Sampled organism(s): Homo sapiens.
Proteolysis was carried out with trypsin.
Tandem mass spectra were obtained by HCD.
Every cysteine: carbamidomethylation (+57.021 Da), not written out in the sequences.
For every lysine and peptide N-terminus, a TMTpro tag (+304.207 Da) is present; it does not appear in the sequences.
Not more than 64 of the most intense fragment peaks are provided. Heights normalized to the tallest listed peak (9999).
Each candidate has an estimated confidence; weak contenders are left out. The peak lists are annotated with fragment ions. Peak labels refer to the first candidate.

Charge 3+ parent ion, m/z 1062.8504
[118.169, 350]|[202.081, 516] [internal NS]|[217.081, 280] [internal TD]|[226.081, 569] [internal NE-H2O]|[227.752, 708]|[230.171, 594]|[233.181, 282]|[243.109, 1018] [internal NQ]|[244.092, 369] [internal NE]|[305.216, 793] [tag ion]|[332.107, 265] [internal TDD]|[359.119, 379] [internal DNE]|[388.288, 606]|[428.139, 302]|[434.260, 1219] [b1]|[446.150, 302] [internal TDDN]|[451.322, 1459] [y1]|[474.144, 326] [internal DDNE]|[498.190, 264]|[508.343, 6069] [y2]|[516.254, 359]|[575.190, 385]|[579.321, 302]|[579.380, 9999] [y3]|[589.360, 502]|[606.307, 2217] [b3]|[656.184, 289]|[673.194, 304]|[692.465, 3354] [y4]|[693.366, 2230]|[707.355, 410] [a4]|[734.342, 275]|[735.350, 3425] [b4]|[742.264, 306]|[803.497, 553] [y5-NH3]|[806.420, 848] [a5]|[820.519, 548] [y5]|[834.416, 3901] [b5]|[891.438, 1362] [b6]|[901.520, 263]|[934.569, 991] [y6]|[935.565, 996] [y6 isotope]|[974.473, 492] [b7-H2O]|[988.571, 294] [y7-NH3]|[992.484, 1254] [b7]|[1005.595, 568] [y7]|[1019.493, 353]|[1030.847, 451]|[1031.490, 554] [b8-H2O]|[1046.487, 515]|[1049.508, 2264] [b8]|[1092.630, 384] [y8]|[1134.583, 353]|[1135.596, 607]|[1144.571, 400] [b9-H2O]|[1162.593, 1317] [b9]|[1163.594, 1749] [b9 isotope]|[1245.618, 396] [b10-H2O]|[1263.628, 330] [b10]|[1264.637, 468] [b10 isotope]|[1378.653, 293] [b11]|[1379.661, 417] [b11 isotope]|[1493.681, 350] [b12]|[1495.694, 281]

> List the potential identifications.
  EGDEVGTGITDDNEDENSANQIAGK (prob. 0.99)

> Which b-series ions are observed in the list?
b1, b3, b4, b5, b6, b7, b8, b9, b10, b11 and b12.

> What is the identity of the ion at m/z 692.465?
The peak at m/z 692.465 is assigned to y4, which represents the last 4 residues (IAGK), charge 1+.

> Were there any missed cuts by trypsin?
No site was missed.